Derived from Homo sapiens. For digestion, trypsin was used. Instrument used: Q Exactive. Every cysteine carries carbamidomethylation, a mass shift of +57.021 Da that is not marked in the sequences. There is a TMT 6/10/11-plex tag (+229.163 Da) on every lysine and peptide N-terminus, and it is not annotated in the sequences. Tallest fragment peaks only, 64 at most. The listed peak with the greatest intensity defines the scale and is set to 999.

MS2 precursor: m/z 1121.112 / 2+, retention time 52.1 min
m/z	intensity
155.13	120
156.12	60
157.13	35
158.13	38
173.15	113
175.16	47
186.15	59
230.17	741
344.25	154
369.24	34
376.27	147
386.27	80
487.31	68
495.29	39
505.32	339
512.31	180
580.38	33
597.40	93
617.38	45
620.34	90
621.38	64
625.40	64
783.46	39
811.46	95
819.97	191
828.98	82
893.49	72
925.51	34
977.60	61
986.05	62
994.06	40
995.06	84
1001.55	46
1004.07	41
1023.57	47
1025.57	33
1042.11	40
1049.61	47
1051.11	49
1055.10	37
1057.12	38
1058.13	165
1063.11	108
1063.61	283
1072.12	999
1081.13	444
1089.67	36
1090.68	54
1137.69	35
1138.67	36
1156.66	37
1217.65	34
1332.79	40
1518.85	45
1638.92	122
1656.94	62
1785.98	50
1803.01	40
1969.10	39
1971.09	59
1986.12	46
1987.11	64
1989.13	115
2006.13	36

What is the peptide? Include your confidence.
RGS[+79.9663]IGENQIKDEK
Assignment confidence: 99%

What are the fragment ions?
{"230.17": "intact tag", "376.27": "y1", "386.27": "b1", "487.31": "y2-H2O", "505.32": "y2", "512.31": "b3-H3PO4", "620.34": "y3", "625.40": "b4-H3PO4", "819.97": "b11-H3PO4^2+", "925.51": "b7-H3PO4", "977.60": "y4", "1072.12": "precursor-H3PO4^2+", "1090.68": "y5", "1332.79": "y7", "1518.85": "y9", "1638.92": "b11-H3PO4"}

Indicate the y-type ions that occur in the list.
y1, y2, y3, y4, y5, y7 and y9.